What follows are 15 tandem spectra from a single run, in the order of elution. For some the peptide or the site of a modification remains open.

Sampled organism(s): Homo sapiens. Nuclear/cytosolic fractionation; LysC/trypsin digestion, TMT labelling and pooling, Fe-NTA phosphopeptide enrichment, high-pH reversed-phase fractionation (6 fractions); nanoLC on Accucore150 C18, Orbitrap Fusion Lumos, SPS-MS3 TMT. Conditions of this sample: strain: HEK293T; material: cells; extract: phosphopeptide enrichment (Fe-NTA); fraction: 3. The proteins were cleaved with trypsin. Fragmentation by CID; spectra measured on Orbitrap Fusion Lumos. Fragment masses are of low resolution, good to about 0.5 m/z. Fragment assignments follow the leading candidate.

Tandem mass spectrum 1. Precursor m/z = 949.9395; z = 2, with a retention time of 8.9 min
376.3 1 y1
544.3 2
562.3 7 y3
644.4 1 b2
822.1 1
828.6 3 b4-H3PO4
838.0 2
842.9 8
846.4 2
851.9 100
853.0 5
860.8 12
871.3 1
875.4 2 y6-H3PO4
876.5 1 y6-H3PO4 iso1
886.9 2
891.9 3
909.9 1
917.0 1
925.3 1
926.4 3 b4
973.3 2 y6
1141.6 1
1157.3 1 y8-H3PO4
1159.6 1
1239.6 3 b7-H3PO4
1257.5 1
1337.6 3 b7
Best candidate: (+229.16)-GK(+229.16)S(+79.97)DS(+79.97)EDGEK(+229.16)
Confidence: 0.90
Runners-up: none
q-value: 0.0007

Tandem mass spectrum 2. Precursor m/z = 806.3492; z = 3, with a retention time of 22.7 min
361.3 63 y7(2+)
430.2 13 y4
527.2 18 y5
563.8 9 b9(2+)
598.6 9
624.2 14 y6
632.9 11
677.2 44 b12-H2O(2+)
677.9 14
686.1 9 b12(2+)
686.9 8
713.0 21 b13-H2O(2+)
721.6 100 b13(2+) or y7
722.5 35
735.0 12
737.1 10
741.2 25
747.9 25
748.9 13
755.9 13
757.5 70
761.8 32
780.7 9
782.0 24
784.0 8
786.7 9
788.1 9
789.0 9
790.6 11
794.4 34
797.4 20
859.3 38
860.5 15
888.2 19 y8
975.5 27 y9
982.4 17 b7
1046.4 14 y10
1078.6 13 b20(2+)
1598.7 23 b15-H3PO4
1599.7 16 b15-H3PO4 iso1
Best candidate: (+229.16)-AGSS(+79.97)PC(+57.02)LGSSSAASS(+79.97)PPPPASR
Confidence: 0.40
Runners-up: (+229.16)-AGS(+79.97)SPC(+57.02)LGSSSAASS(+79.97)PPPPASR (confidence 0.10); (+229.16)-AGSS(+79.97)PC(+57.02)LGSSS(+79.97)AASSPPPPASR (confidence 0.10); (+229.16)-AGSS(+79.97)PC(+57.02)LGSSSAAS(+79.97)SPPPPASR (confidence 0.10)
The peaks do not settle the modification site.

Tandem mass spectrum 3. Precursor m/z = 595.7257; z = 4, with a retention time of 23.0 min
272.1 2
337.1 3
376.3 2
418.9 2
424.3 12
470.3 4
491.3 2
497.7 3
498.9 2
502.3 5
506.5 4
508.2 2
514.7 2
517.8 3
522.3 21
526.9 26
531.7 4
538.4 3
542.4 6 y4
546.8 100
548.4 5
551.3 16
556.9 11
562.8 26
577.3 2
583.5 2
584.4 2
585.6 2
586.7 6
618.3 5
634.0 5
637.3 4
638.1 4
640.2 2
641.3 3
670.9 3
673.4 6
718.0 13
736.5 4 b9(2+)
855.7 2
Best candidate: (+229.16)-NQDYYDM(+15.99)ES(+79.97)MVHADT(+79.97)R
Confidence: 0.25
Runners-up: (+229.16)-NQDYY(+79.97)DM(+15.99)ESMVHADT(+79.97)R (confidence 0.10); (+229.16)-NQDYY(+79.97)DMESM(+15.99)VHADT(+79.97)R (confidence 0.10); (+229.16)-NQDY(+79.97)YDM(+15.99)ESMVHADT(+79.97)R (confidence 0.10)
The peaks do not settle the modification site.

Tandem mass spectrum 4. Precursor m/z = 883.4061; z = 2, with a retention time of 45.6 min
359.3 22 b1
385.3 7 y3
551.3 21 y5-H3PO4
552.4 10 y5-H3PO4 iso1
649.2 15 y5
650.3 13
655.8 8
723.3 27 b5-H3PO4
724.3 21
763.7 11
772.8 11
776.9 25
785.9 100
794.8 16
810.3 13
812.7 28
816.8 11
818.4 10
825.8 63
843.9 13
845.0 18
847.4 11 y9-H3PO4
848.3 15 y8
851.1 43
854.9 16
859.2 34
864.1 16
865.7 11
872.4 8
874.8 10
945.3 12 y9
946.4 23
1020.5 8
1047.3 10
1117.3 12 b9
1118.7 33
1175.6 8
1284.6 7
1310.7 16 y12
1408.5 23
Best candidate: (+229.16)-EPPTS(+79.97)PGAAPS(+79.97)PLR
Confidence: 0.85
Runners-up: (+229.16)-EPPT(+79.97)SPGAAPS(+79.97)PLR (confidence 0.10)
The peaks do not settle the modification site.

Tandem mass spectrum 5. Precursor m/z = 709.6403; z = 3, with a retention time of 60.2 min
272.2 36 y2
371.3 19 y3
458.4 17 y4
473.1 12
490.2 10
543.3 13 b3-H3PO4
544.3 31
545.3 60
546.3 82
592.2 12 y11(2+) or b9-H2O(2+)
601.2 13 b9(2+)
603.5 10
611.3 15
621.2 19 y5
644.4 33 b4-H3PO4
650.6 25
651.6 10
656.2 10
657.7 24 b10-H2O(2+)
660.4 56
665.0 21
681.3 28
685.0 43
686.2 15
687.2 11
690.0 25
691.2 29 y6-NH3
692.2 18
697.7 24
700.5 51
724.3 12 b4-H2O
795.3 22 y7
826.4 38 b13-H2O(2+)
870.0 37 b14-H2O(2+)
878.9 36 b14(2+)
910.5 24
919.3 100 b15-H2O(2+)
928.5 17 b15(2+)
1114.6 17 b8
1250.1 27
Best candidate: (+229.16)-DES(+79.97)TDSGLSMSSYSVPR
Confidence: 0.50
Runners-up: (+229.16)-DESTDS(+79.97)GLSMSSYSVPR (confidence 0.20); (+229.16)-DEST(+79.97)DSGLSMSSYSVPR (confidence 0.15); (+229.16)-DESTDSGLS(+79.97)MSSYSVPR (confidence 0.05)
The peaks do not settle the modification site.

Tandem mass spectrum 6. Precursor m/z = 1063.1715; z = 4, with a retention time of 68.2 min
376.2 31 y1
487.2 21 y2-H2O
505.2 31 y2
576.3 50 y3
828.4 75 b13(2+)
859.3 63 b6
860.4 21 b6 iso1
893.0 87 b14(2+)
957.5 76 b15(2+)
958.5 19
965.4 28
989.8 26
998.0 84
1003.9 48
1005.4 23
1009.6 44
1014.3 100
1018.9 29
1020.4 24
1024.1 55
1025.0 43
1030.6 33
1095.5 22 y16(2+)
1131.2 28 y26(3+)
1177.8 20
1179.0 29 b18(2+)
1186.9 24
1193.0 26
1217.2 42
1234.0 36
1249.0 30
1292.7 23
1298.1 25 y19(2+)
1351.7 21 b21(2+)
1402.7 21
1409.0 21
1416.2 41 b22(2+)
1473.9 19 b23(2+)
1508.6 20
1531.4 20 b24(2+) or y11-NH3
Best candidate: (+229.16)-MAGQEIPEEGREVEEFS(+79.97)EDDDEDDSDDS(+79.97)EAEK(+229.16)
Confidence: 0.45
Runners-up: (+229.16)-MAGQEIPEEGREVEEFS(+79.97)EDDDEDDS(+79.97)DDSEAEK(+229.16) (confidence 0.35); (+229.16)-MAGQEIPEEGREVEEFSEDDDEDDS(+79.97)DDS(+79.97)EAEK(+229.16) (confidence 0.10)
The peaks do not settle the modification site.

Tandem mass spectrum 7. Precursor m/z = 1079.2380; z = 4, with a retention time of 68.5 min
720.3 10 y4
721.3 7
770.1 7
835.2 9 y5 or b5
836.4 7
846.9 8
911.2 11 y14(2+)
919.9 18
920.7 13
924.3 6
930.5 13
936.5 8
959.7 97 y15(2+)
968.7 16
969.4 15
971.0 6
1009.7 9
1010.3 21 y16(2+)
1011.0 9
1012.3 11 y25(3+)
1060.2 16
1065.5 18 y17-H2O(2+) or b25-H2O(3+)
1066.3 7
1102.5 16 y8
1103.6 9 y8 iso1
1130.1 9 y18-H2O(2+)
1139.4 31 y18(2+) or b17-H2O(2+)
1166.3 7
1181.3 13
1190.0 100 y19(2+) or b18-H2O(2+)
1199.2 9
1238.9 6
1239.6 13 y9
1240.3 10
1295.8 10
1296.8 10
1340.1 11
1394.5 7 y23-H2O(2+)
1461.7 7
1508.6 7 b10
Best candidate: (+229.16)-QISYNYS(+79.97)DLDQSNVTEETPEGEEHHPVADTENK(+229.16)
Confidence: 0.30
Runners-up: (+229.16)-QISYNYSDLDQSNVTEET(+79.97)PEGEEHHPVADTENK(+229.16) (confidence 0.15); (+229.16)-QISYNY(+79.97)SDLDQSNVTEETPEGEEHHPVADTENK(+229.16) (confidence 0.15); (+229.16)-QISYNYSDLDQS(+79.97)NVTEETPEGEEHHPVADTENK(+229.16) (confidence 0.10)
The peaks do not settle the modification site.

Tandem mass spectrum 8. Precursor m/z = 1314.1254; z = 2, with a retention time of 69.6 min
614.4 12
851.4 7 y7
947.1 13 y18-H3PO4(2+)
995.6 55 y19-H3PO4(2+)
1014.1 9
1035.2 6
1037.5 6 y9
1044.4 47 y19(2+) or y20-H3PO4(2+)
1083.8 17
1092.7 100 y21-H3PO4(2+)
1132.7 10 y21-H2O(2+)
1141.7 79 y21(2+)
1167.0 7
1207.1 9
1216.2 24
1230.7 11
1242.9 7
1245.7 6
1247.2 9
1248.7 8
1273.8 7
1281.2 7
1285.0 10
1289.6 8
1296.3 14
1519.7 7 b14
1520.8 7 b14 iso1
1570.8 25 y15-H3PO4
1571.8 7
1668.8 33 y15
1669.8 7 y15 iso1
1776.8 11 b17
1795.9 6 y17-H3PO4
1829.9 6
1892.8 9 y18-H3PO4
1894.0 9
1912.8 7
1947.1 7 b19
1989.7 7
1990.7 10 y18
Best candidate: (+42.01)-SSEPPPPPQPPTHQASVGLLDT(+79.97)PR
Confidence: 0.90
Runners-up: none
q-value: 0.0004

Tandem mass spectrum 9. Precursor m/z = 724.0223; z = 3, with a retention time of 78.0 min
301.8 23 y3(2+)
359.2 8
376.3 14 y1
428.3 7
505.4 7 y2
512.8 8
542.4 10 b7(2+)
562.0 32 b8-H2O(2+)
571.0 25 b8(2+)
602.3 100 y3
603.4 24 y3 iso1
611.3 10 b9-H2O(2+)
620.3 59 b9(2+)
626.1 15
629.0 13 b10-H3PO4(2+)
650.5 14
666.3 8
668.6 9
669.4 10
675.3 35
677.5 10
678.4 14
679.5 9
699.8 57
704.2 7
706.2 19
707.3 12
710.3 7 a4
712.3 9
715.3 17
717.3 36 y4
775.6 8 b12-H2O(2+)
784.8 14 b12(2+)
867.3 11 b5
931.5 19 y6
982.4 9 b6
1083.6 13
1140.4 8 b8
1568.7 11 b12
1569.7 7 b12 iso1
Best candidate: (+229.16)-EVS(+79.97)IEDTGVDVDPEK(+229.16)
Confidence: 0.99
Runners-up: none
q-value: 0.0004

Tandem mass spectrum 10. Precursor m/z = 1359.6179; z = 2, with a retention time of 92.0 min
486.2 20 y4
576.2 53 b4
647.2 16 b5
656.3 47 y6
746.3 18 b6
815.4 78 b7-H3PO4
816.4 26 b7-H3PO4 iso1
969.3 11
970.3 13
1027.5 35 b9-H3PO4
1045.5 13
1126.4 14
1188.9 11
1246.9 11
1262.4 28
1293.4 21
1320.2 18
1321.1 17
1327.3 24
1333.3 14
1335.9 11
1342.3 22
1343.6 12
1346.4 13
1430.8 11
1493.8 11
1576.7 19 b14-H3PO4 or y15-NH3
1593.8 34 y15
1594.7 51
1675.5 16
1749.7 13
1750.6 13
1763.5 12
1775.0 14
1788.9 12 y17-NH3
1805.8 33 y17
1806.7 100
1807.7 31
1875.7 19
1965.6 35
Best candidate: (+229.16)-GSSDAVS(+79.97)PDTFTAEVSSDAVPDVR
Confidence: 0.70
Runners-up: (+229.16)-GSSDAVSPDTFTAEVS(+79.97)SDAVPDVR (confidence 0.10)
The peaks do not settle the modification site.

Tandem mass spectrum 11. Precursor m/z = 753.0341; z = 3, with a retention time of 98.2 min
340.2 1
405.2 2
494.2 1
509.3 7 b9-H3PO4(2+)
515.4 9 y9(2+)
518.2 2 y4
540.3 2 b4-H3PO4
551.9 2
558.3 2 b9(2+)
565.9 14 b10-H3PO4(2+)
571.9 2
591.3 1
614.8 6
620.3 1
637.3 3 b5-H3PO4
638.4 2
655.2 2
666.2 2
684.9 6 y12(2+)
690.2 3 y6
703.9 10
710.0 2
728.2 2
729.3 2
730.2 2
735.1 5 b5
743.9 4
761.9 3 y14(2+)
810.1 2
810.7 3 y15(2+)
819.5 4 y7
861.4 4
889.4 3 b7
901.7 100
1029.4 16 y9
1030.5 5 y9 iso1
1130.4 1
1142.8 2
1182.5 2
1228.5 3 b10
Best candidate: (+229.16)-S(+79.97)PGSPPGPELPIETALDDR
Confidence: 0.90
Runners-up: (+229.16)-SPGS(+79.97)PPGPELPIETALDDR (confidence 0.10)
The peaks do not settle the modification site.
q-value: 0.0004

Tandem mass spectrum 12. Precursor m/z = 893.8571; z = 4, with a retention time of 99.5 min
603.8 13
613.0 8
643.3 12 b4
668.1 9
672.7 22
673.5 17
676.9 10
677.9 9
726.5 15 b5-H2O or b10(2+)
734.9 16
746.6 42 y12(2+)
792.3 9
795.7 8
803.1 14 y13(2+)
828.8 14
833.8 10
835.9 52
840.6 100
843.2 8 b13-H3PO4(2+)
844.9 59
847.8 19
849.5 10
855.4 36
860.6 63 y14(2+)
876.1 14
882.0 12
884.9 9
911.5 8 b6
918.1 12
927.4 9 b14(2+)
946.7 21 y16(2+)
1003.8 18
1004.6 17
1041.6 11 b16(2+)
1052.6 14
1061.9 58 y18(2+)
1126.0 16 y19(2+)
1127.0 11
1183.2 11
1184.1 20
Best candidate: (+229.16)-GNIETS(+79.97)S(+79.97)EDEDDTADLFPEESGFEHAWR
Confidence: 0.35
Runners-up: (+229.16)-GNIET(+79.97)SS(+79.97)EDEDDTADLFPEESGFEHAWR (confidence 0.30); (+229.16)-GNIET(+79.97)S(+79.97)SEDEDDTADLFPEESGFEHAWR (confidence 0.25)
The peaks do not settle the modification site.

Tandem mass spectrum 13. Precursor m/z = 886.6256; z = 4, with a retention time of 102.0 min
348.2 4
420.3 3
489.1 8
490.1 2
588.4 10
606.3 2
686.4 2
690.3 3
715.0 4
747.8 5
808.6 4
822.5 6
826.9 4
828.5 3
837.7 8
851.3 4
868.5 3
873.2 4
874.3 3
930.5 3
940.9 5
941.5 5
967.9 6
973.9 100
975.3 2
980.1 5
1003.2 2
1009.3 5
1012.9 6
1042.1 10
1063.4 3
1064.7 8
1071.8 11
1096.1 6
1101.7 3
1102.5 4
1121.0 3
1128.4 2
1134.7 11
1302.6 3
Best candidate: no peptide assigned

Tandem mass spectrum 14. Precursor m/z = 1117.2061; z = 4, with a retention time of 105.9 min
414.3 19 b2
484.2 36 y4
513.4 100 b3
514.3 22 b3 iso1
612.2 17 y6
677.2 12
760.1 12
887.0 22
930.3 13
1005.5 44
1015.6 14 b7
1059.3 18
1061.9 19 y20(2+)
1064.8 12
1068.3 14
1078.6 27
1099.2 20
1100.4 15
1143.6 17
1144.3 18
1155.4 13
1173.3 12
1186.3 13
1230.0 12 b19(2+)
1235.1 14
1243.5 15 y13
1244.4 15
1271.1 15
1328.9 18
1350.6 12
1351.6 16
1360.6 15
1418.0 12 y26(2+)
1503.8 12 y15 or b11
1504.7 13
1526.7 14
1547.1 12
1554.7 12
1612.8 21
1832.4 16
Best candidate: (+229.16)-ALVPEM(+15.99)EDEDEEDDS(+79.97)EDAINEFDFLGSGEDGEGAPDPR
Confidence: 0.85
Runners-up: none
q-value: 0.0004

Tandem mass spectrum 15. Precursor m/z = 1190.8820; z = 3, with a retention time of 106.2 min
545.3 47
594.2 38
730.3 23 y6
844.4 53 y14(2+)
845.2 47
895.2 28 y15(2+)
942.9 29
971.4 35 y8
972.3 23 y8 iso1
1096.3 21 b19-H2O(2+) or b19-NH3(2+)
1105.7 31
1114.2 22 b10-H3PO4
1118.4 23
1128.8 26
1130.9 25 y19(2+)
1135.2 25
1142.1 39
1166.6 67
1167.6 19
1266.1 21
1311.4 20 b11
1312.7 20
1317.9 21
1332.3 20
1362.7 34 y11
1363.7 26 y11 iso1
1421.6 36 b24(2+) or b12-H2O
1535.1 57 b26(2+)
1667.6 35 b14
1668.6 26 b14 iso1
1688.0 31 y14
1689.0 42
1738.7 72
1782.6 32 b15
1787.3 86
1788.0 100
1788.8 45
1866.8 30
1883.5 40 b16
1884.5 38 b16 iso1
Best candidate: (+229.16)-GSDDDGGDS(+79.97)PVQDIDTPEVDLYQLQVNTLR
Confidence: 0.70
Runners-up: (+229.16)-GS(+79.97)DDDGGDSPVQDIDTPEVDLYQLQVNTLR (confidence 0.15)
The peaks do not settle the modification site.